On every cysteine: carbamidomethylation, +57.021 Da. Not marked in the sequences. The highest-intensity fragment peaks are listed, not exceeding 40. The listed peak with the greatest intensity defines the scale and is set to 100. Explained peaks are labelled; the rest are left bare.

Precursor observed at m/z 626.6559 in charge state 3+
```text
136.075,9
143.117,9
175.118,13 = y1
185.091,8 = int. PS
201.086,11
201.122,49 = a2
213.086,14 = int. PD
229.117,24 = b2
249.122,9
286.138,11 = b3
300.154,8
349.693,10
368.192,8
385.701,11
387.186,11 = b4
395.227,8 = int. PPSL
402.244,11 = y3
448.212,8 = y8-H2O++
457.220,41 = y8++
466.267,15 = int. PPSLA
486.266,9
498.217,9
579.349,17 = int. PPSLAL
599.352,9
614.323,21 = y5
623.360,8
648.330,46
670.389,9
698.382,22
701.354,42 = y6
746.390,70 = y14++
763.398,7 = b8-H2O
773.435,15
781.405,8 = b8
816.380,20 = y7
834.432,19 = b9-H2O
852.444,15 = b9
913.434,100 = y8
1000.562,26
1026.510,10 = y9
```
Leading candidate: DLGTPPSLALPDSPDQVR
Match confidence: near certain
Runners-up: nothing close
Mods: none
Formula: C81H132N22O29
Explained intensity: 70%
Backbone bonds with an ion: 11 of 17
Residues whose order the peaks leave open: D1-L2, P5-L8, P14-D15, Q16-V17

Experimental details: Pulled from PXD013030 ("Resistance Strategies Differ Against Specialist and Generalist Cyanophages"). Sample conditions: organism: Synechococcus; treatment: cyanophage infection. Enzymatic digestion was performed using trypsin. MS/MS on Q Exactive, fragmentation by HCD.